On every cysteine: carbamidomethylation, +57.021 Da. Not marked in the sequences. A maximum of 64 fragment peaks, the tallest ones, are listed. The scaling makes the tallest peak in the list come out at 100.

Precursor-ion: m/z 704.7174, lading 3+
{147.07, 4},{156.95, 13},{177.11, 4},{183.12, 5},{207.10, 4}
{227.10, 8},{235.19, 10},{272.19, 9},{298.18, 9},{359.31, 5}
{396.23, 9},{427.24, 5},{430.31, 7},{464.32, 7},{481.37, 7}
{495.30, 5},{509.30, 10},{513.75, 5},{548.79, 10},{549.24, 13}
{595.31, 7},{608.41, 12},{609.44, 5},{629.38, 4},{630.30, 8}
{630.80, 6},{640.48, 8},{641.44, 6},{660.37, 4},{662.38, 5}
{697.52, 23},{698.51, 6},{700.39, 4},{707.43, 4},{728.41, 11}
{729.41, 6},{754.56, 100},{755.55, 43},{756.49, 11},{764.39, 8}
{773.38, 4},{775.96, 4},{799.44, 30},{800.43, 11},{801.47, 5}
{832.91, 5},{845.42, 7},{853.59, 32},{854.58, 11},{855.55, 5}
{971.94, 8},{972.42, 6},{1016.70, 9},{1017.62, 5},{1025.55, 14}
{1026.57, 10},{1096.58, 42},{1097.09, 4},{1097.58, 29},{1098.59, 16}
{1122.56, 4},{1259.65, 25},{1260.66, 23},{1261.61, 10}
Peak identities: y_8 754.56; y_8 13C 755.55; b_11 1096.58; y_9 853.59; b_8 799.44; b_12 1259.65; y_7 697.52; b_12 13C 1260.66; b_10 1025.55; b_11 2+ 549.24; b_8 13C 800.43; y_9 13C 854.58; b_7 728.41; y_10 2+ 509.30; b_10 13C 1026.57; y_5 2+ 272.19; y_10 1016.70; y_6 640.48; b_12 2+ 630.30; a_5 464.32; y_4 430.31; y_7 13C 698.51; b_7 13C 729.41; y_3 359.31; y_10 13C 1017.62; a_2 177.11; y_1 147.07; b_6 629.38
Sequence: GFMVGHVAPEAYVGGPIALVK (confidence 99%)
Precursor mass error: +3.1 ppm
Matched intensity: 64%
Bonds covered: 13 of 20
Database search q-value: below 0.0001
From protein: Dihydroxy-acid dehydratase (ilvD, A9A271)
Order taken from the database: G1-H6, P9-E10, L19-V20

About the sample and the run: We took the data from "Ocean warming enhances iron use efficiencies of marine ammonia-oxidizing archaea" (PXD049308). The material is from Nitrosopumilus maritimus SCM1. Conditions of this sample: strain: SCM1; material: whole cells; medium: trace metal clean medium with 1 mM ammonia. The protease used was trypsin. Which instrument? Orbitrap Fusion. The fragment scans are low resolution (about ±0.5 m/z).